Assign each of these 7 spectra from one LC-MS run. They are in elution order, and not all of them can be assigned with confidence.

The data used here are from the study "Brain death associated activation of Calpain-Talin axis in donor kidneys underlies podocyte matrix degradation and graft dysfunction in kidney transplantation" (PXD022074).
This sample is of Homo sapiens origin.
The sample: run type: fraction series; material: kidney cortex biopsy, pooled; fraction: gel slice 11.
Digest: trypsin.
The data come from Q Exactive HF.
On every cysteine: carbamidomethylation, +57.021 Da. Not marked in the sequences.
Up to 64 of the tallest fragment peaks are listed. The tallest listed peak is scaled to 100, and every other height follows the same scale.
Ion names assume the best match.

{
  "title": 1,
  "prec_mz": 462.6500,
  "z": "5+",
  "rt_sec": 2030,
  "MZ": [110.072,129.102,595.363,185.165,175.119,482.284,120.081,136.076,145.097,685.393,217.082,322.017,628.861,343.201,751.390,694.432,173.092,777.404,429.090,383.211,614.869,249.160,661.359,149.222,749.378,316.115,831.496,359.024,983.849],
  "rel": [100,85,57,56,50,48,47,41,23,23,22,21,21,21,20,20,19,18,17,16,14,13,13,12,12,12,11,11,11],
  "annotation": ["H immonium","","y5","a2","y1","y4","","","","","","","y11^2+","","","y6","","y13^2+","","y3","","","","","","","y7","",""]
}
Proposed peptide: IVDEAVKHCPTVQHVLVAHR picked at isotope +1
How sure: 90%
Lower-ranked matches: none
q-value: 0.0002

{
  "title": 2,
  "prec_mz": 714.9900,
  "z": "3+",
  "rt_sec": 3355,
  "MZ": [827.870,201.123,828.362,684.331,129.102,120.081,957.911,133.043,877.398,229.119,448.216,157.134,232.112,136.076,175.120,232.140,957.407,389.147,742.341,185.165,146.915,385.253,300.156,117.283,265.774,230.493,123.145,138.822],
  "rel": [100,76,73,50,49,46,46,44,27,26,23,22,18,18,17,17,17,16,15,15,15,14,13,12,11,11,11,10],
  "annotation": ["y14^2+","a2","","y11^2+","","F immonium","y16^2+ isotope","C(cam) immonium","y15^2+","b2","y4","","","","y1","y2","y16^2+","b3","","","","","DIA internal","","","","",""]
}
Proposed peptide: VECVGDDIAWMRFDSEGR picked at isotope +1
How sure: 90%
Lower-ranked matches: none
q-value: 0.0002

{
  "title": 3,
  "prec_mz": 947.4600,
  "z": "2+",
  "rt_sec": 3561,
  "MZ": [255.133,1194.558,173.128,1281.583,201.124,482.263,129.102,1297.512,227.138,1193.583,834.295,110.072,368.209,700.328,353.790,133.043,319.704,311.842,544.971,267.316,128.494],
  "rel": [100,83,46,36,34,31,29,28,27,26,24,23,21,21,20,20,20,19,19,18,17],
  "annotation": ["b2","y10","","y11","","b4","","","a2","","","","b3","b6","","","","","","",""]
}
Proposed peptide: [+26.0157]-IDINMSGFNETDDLKR
How sure: 40%
Lower-ranked matches: none

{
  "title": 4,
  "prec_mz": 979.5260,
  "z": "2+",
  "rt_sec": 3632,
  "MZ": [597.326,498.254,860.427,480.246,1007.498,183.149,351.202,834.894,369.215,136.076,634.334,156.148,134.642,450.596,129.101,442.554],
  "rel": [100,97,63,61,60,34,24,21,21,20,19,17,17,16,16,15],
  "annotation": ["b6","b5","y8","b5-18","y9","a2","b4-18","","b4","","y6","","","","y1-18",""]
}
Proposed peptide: [+26.0157]-ALGTEVIQLFPEKGNMGK
How sure: 40%
Lower-ranked matches: none

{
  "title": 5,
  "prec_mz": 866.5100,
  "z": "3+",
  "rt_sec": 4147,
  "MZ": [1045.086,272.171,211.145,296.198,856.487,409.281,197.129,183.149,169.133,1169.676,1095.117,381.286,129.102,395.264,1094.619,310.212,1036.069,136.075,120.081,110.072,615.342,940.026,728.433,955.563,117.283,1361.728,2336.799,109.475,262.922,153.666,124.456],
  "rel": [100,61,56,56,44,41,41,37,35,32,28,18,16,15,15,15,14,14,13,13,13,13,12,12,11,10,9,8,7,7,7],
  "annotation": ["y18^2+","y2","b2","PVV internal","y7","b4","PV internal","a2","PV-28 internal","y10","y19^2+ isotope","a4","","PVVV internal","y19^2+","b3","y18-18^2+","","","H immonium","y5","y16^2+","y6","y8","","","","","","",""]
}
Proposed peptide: LPVVVPLHSLDEKTLVQILTEPR picked at isotope +1
How sure: 99%
Lower-ranked matches: none
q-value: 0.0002

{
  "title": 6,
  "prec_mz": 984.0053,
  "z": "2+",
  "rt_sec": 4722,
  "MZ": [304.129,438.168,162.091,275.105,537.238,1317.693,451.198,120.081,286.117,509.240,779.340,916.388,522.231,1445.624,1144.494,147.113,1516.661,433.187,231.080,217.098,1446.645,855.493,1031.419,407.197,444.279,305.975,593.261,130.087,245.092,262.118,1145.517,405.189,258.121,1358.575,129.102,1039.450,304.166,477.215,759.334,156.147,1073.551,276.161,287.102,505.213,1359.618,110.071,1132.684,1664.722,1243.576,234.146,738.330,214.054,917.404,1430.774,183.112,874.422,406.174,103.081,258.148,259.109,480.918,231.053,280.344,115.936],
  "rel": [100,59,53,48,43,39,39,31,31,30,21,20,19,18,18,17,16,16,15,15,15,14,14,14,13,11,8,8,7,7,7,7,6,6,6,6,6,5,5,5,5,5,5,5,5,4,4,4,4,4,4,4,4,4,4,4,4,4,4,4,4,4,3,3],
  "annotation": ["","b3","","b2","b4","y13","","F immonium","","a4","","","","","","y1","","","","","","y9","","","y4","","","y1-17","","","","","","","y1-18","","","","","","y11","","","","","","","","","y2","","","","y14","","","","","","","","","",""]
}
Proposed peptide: [+42.0106]-TMYVIPFSMGPLGSPLSK
How sure: 90%
Lower-ranked matches: none
Precursor error: +0.8 ppm; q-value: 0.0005

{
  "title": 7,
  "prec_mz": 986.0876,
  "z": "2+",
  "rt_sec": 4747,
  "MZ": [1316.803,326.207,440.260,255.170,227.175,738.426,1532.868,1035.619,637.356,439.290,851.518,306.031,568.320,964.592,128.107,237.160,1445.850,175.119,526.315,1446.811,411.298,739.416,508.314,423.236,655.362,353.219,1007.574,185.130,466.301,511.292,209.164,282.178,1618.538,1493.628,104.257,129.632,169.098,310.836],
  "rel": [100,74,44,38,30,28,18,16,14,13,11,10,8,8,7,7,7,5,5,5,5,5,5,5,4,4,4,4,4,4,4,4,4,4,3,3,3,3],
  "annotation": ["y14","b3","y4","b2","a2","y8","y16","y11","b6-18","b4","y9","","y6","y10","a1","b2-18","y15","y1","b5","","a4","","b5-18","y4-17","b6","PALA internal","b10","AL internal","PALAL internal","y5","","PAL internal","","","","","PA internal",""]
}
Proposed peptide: [+42.0106]-LVALSEPALALLGLGAPPAR
How sure: 85%
Lower-ranked matches: none
Precursor error: +2.1 ppm; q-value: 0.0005